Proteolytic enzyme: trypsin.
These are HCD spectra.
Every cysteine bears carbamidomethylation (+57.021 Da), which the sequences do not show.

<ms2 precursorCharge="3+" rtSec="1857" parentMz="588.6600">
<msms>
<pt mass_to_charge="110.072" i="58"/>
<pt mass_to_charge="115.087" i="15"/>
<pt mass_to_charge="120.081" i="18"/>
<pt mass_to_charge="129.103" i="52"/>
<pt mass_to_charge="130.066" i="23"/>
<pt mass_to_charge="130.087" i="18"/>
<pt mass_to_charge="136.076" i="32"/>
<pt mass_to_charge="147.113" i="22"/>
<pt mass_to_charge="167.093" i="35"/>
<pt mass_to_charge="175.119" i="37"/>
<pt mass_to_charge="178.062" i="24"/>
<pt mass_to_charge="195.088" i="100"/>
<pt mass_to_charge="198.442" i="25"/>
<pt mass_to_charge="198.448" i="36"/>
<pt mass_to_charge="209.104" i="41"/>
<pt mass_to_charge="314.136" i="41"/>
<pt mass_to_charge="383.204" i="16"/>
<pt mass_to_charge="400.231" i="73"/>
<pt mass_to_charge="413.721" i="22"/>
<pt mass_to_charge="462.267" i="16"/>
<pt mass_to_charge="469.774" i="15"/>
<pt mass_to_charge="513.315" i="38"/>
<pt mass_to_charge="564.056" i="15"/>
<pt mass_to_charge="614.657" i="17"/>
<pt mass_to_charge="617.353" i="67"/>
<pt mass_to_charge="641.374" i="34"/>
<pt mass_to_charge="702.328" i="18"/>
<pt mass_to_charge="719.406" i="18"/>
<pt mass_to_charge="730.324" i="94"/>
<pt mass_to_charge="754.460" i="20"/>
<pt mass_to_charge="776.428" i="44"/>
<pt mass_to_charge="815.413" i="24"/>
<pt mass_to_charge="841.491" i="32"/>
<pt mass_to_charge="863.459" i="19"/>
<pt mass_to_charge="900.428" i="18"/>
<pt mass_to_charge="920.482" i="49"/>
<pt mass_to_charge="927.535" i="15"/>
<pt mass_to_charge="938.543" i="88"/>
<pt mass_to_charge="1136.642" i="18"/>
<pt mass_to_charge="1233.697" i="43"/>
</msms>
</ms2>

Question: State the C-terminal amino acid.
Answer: R (arginine).

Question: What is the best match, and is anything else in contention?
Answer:
1. GHHAKPPTPSLQLPGAR [secure, 99%]

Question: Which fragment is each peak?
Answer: imm(H) at 110.072 | a2+ at 167.093 | y1+ at 175.119 | b2+ at 195.088 | internal HA at 209.104 | b3-H2O+ at 314.136 | y4-NH3+ at 383.204 | y4+ at 400.231 | b8++ at 413.721 | y9++ at 469.774 | y5+ at 513.315 | y12++ at 617.353 | y6+ at 641.374 | y7+ at 754.460 | y8+ at 841.491 | y9+ at 938.543 | y11+ at 1136.642 | y12+ at 1233.697

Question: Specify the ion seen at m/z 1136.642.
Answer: The m/z 1136.642 peak is y11+, meaning the last 11 residues (PTPSLQLPGAR), charge 1+.

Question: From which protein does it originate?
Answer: Dual specificity testis-specific protein kinase 1 (TESK1, Q15569), residues 609 to 625.

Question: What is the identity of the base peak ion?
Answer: Identity of m/z 195.088: b2+ - the first 2 residues (GH), charge 1+.

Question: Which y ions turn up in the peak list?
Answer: y1, y4, y5, y6, y7, y8, y9, y11 and y12.